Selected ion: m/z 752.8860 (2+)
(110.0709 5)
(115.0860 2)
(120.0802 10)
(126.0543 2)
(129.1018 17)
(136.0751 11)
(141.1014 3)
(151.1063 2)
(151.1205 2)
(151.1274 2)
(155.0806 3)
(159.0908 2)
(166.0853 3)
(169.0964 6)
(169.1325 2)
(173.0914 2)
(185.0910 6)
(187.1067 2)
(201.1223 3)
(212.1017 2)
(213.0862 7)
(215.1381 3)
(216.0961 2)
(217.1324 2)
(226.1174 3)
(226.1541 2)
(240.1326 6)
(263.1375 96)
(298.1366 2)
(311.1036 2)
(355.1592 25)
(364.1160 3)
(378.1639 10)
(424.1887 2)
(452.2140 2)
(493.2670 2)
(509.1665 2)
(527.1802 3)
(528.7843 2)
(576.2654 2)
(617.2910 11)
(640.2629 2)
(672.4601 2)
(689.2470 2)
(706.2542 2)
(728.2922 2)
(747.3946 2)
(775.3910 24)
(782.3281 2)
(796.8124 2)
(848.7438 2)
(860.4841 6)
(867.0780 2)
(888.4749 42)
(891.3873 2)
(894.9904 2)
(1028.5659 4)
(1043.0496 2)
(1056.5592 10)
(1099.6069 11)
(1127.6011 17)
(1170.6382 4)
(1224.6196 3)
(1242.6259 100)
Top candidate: LSSRTTELPAADPF (secure, 99%)
Mods: none
Elemental formula: C66H105N17O23
Theoretical neutral mass: 1503.7569 Da
Matched intensity: 79%
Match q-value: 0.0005
Observed mass: 1503.757 Da
Order not shown by the fragments: L1-S2, S3-E7
Peak annotations:
- b12, 1242.6259
- y2, 263.1375
- b8, 888.4749
- int PAAD, 355.1592
- b7, 775.3910
- b11, 1127.6011
- a11, 1099.6069
- y6, 617.2910
- y3, 378.1639
- imm. F, 120.0802
- b10, 1056.5592
- int DP, 213.0862
- int PA, 169.0964
- int PAA, 240.1326
- a8, 860.4841
- int DP-CO, 185.0910
- a10, 1028.5659
- int PA-CO, 141.1014
- b2, 201.1223
- b12-H2O, 1224.6196
- y1, 166.0853
- a7, 747.3946
- b10^2, 528.7843
- b9^2, 493.2670
- int PAADP, 452.2140

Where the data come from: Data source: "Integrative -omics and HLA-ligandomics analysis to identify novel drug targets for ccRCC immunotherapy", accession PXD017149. Source organism: Homo sapiens. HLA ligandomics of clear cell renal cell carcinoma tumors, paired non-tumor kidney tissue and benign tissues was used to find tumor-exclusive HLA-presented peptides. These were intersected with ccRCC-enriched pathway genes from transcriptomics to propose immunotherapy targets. Recorded for this sample: material: tumor tissue; clinical group: clear cell renal cell carcinoma; extract: HLA class II peptides (Tü39 and L243 immunoprecipitation). The peptides went into the measurement without being digested by a protease. Run on LTQ Orbitrap, fragmented with HCD.